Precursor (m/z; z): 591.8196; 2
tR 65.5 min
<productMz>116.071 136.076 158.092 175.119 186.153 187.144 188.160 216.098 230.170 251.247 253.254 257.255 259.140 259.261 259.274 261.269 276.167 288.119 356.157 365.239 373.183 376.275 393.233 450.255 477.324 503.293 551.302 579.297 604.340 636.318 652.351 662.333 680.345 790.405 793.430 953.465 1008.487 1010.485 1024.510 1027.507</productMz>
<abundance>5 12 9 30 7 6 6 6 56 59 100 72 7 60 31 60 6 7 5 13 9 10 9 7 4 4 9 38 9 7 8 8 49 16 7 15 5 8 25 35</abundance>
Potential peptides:
  (tmt)-YGETINTR (high)
Formula: C48[13C]4H84N13[15N]O17 | Calculated monoisotopic mass: 1181.6243 Da | Intensity explained: 37% | Bond coverage: 7 of 7 | Order not shown by the fragments: none
Explained peaks:
136.076 → imm(Y)
158.092 → y1-NH3
175.119 → y1
230.170 → cleaved tag
259.140 → y2-NH3
276.167 → y2
288.119 → GET internal
365.239 → a1
373.183 → y3-NH3
393.233 → b1
450.255 → b2
503.293 → y4
551.302 → a3
579.297 → b3
604.340 → y5
652.351 → a4
662.333 → b4-H2O
680.345 → b4
790.405 → y7
793.430 → b5

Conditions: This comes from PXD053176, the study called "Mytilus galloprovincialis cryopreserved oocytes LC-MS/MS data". Organism of origin: Mytilus galloprovincialis. The sample: material: oocytes; multiplexed conditions: seawater control, DMSO 1.5 M, ethylene glycol 1.5 M, each cryoprotectant with flash freezing or monitored slow freezing; fraction: 2. The digest was prepared with trypsin. These spectra were measured on LTQ Orbitrap Elite.